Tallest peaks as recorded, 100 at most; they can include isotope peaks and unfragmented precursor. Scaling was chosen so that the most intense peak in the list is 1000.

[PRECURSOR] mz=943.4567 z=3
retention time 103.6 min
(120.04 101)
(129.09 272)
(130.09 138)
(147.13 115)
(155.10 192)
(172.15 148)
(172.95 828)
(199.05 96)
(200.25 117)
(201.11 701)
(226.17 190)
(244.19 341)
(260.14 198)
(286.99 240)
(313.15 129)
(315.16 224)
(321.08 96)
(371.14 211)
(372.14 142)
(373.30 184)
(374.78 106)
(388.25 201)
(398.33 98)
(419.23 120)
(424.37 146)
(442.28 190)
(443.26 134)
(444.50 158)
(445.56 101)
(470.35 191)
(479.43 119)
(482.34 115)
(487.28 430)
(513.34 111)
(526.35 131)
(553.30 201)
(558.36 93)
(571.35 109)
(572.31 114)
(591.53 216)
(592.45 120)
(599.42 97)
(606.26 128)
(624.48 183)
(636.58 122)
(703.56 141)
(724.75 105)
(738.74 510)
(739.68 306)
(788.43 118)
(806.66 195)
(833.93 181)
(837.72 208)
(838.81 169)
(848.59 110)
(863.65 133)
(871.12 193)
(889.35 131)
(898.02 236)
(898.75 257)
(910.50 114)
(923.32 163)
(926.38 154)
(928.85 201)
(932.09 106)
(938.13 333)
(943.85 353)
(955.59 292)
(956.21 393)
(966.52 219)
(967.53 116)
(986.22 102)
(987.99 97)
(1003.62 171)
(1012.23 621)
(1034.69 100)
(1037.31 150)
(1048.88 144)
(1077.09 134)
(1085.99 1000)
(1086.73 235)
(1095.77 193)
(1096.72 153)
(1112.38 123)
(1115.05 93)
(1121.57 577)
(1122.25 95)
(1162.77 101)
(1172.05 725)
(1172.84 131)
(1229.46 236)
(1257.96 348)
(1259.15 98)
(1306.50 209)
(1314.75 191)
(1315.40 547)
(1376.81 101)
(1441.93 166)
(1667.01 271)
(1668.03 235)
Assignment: AENGDTAFLDKPESEEEEVFFALLK (near certain)
Modified residues: none; Calculated monoisotopic mass: 2827.3440 Da; Mass error: +1.5 ppm; Explained intensity: 47%; Backbone bonds with an ion: 17 of 24; Measured neutral mass: 2827.348 Da; Stretches of unproven order: A1-E2, T6-A7, P12-E16, V19-F20
Matched peaks:
120.04	imm(F)
129.09	y1-H2O
147.13	y1
172.95	a2
201.11	b2
244.19	b5++
260.14	y2
315.16	b3
373.30	y3
444.50	y4
487.28	b5
571.35	b6-NH3
591.53	y5
738.74	y6 or b14++
788.43	b8-H2O
833.93	y14++
837.72	y7
898.02	y15++
932.09	b17++
955.59	y16++
966.52	y8
967.53	y8 isotope
1012.23	y17++
1034.69	b10
1085.99	y18++
1095.77	y9
1096.72	y9 isotope
1162.77	b11 or y20-H2O++
1172.05	y20++
1229.46	y21++
1257.96	y22++
1314.75	y23++
1667.01	y14
1668.03	y14 isotope

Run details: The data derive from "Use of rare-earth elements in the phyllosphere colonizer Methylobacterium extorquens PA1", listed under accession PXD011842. The sample was prepared from Methylorubrum extorquens PA1. Conditions of this sample: strain: PA1; material: bacterial cells. Peptides were produced with trypsin as the protease. Note that the data were acquired on Orbitrap Fusion with HCD fragmentation. Fragments were measured at unit resolution, so match them within 0.5 m/z.